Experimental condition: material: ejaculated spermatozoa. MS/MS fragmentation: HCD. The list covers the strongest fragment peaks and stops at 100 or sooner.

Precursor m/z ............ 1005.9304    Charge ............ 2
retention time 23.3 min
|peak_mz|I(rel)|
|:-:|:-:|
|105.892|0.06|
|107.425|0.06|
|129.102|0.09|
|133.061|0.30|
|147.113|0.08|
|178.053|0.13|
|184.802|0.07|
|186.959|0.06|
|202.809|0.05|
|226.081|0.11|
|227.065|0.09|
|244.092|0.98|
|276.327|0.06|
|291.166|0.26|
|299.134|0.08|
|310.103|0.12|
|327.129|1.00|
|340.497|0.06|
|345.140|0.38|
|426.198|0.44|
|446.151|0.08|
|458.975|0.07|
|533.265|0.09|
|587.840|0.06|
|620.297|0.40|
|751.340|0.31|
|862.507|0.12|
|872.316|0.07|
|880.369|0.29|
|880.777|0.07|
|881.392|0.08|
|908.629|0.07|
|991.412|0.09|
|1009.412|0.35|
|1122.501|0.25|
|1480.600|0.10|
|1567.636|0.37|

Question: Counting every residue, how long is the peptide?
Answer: 18 residues.

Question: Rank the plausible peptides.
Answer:
- DQTVSDNELQ[Deamidated]EMSNQGSK, probability 0.99

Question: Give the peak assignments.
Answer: 129.102: y1-H2O | 147.113: y1 | 226.081: b2-H2O | 227.065: b2-NH3 | 244.092: b2 | 291.166: y3 | 327.129: b3-H2O | 345.140: b3 | 426.198: b4-H2O | 446.151: int SDNE | 533.265: y5 | 620.297: y6 | 751.340: y7 | 872.316: b8-NH3 | 880.369: y8 | 991.412: y9-H2O | 1009.412: y9 | 1122.501: y10 | 1480.600: y13 | 1567.636: y14

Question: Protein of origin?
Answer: Clusterin (CLU, P10909), residues 23 to 40.